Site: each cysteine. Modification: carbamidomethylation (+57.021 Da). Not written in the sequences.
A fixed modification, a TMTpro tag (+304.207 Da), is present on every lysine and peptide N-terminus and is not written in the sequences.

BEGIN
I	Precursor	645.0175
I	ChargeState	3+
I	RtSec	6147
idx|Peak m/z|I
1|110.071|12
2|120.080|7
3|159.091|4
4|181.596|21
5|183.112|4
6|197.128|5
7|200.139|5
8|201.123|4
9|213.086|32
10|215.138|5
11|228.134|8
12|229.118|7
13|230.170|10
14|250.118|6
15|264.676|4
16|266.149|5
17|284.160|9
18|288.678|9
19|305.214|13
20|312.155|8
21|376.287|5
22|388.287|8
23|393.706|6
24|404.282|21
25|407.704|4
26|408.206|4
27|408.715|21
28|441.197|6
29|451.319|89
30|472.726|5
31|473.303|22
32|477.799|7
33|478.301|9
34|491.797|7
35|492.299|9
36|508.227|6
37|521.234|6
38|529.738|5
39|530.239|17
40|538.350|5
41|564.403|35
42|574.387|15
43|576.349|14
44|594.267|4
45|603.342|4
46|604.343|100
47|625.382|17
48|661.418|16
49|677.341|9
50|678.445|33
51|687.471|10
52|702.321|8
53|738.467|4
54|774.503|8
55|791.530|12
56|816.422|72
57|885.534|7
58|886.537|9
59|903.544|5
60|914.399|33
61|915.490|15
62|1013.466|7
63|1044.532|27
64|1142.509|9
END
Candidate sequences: {"VS(+79.97)MPDVELNLK": 0.99}
Molecular formula: C70[13C]14H144N15[15N]4O27PS
Matched intensity: 66%
Backbone bonds with an ion: 8 of 10
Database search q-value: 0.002
Protein match: AHNAK nucleoprotein (Ahnak, E9Q616)
Measured neutral mass: 1932.031 Da
Order not fixed by the main ion series: S2-M3, P4-D5
Annotation:
mz,ion
200.139,int(LN-CO)
201.123,int(VE-CO)
213.086,int(PD)
228.134,int(LN)
229.118,int(VE)
305.214,tag ion
312.155,int(PDV)
376.287,a1
404.282,b1
441.197,int(PDVE)
451.319,y1
473.303,b2-H3PO4
564.403,y2
604.343,b3-H3PO4
661.418,y3-NH3
678.445,y3
702.321,b3
774.503,y4-NH3
791.530,y4
816.422,b5-H3PO4
903.544,y5-NH3
914.399,b5
915.490,b6-H3PO4
1013.466,b6
1044.532,b7-H3PO4
1142.509,b7

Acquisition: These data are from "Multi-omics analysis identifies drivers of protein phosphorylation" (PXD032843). Sample: Mus musculus. Protease used: trypsin. The data were collected using HCD fragmentation.